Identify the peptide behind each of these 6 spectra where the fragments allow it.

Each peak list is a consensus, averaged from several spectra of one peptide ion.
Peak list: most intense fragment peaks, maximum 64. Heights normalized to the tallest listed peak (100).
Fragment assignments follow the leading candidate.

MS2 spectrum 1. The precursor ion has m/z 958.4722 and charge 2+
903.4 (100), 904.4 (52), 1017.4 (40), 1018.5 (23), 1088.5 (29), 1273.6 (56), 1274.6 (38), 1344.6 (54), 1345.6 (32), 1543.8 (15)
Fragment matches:
- y7, 903.4
- y11, 1273.6
- y12, 1344.6
- y7 iso1, 904.4
- y8, 1017.4
- y11 iso1, 1274.6
- y12 iso1, 1345.6
- y9, 1088.5
- y8 iso1, 1018.5
- y14, 1543.8
Leading candidate: LVC[+57.0215]AQAANANPLYGYYK
Probability correct: 0.90
Calculated mass: 1914.9298 Da

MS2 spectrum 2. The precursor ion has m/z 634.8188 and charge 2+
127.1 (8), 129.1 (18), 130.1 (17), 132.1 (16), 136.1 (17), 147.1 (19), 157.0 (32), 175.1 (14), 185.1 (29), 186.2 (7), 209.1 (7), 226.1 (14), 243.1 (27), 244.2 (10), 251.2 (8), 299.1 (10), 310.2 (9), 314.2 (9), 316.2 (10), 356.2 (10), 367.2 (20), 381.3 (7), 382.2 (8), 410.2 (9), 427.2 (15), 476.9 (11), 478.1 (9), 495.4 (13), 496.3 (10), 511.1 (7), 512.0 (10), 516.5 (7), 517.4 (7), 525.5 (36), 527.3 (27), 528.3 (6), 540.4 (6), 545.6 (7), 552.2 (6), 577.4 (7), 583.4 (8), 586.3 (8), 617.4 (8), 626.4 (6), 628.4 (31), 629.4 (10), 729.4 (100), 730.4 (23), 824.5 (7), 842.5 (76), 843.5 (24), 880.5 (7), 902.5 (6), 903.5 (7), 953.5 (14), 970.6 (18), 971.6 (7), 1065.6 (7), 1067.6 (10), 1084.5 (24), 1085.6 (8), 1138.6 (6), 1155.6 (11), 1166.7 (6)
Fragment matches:
- y6, 729.4
- y7, 842.5
- a2, 157.0
- y5, 628.4
- b2, 185.1
- y4, 527.3
- y7 iso1, 843.5
- y9, 1084.5
- y6 iso1, 730.4
- y3, 367.2
- y1, 147.1
- y8, 970.6
- y1-H2O, 129.1
- Y immonium, 136.1
- b4, 427.2
- y8-NH3, 953.5
- y10, 1155.6
- y8-H2O(2+), 476.9
- b3, 299.1
- y5 iso1, 629.4
- y9-NH3, 1067.6
- y2, 310.2
- b4-NH3, 410.2
- y9 iso1, 1085.6
- y7-H2O, 824.5
- y8 iso1, 971.6
- b5, 540.4
- b8, 902.5
- y4 iso1, 528.3
- y10-NH3, 1138.6
Leading candidate: LANQLTTC[+57.0215]GYK
Probability correct: 0.99
Calculated mass: 1267.6231 Da

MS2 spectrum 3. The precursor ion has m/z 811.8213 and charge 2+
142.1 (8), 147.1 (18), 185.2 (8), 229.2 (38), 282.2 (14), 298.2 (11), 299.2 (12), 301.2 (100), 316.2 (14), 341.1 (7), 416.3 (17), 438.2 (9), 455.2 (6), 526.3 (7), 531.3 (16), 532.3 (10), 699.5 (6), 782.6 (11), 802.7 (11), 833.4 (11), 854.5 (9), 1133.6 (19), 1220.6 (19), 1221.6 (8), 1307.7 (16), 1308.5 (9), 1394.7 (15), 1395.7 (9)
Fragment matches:
- y3, 301.2
- b2, 229.2
- y10, 1220.6
- y9, 1133.6
- y1, 147.1
- y4, 416.3
- y11, 1307.7
- y5, 531.3
- y12, 1394.7
- b3, 316.2
- b3-NH3, 299.2
- precursor-H2O(2+), 802.7
- b3-H2O, 298.2
- y11 iso1, 1308.5
- y12 iso1, 1395.7
- y10 iso1, 1221.6
- y6-H2O, 699.5
Leading candidate: NNSSSWDDWDDPGK
Probability correct: 0.99
Calculated mass: 1621.6281 Da

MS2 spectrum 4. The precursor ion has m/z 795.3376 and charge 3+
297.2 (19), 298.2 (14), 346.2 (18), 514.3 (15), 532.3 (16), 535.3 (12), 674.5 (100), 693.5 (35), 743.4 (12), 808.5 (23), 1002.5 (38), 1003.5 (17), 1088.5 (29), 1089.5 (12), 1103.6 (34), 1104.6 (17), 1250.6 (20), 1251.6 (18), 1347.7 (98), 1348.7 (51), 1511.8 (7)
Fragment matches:
- y12(2+), 674.5
- y12, 1347.7
- y12 iso1, 1348.7
- y9, 1002.5
- y6, 693.5
- y10, 1103.6
- y7, 808.5
- y11, 1250.6
- y11 iso1, 1251.6
- y9 iso1, 1003.5
- y10 iso1, 1104.6
- y4, 535.3
Leading candidate: N[+0.9840]GGIDTEADYPFTGHDGTC[+57.0215]DLK
Probability correct: 0.90
Calculated mass: 2382.9910 Da

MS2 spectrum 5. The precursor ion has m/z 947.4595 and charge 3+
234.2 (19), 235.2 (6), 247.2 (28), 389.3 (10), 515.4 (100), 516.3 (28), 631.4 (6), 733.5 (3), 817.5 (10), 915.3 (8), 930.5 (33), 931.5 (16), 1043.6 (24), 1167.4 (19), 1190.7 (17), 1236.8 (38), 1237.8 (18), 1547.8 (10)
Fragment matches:
- y11, 1236.8
- y20(2+), 1167.4
- a2, 234.2
- y11 iso1, 1237.8
- y3, 389.3
- y16(2+), 915.3
Leading candidate: NFFVYVQNYNEADPVTHQGLDLTR
Probability correct: 0.60

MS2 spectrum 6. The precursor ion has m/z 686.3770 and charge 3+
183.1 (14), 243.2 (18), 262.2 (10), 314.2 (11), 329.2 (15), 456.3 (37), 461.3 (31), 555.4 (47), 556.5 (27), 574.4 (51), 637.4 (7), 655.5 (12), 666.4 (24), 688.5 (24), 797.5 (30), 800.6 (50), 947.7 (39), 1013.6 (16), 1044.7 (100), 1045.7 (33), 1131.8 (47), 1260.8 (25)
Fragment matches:
- y9, 1044.7
- y5, 574.4
- y7, 800.6
- y10, 1131.8
- b6, 555.4
- y8, 947.7
- b5, 456.3
- y9 iso1, 1045.7
- y4, 461.3
- b8, 797.5
- y11, 1260.8
- b7-H2O, 666.4
- b10, 1013.6
Leading candidate: PETGAVELESPFILLADKK
Probability correct: 0.99
Calculated mass: 2056.1092 Da

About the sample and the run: The sample was prepared from Zea mays. Fragmentation: HCD. The fragment scans are low resolution (about ±0.5 m/z).